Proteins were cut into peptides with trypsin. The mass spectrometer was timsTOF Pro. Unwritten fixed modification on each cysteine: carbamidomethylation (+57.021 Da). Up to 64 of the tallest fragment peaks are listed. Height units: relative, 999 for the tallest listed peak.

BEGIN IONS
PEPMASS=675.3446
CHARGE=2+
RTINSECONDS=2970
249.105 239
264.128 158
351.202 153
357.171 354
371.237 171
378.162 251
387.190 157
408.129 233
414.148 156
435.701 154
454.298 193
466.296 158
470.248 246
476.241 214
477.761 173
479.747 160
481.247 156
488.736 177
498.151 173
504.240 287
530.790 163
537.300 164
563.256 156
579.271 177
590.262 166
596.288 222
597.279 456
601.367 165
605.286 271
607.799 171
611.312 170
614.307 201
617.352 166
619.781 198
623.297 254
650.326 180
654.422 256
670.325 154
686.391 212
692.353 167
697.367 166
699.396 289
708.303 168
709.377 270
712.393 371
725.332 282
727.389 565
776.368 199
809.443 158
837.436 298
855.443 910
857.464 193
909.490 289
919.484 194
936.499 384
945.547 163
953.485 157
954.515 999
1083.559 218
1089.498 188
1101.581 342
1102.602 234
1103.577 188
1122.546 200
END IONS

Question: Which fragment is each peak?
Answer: y2+ = 249.105, ENL internal = 357.171, y3-H2O+ = 378.162, LIQV internal = 454.298, b8++ = 477.761, QVFE internal = 504.240, b5-NH3+ = 597.279, y5-H2O+ = 605.286, b5+ = 614.307, y5+ = 623.297, a6+ = 699.396, b6-H2O+ = 709.377, b6+ = 727.389, b7-H2O+ = 837.436, b7+ = 855.443, b8-H2O+ = 936.499, b8+ = 954.515, b9+ = 1101.581

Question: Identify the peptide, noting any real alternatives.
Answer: EKENLIQVFET - 0.99

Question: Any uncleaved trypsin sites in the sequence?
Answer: 1, on the C-terminal side of K2.

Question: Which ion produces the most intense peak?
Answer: Peak at m/z 954.515, assigned b8+: the first 8 residues (EKENLIQV), charge 1+.

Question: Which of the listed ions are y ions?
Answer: y2 and y5.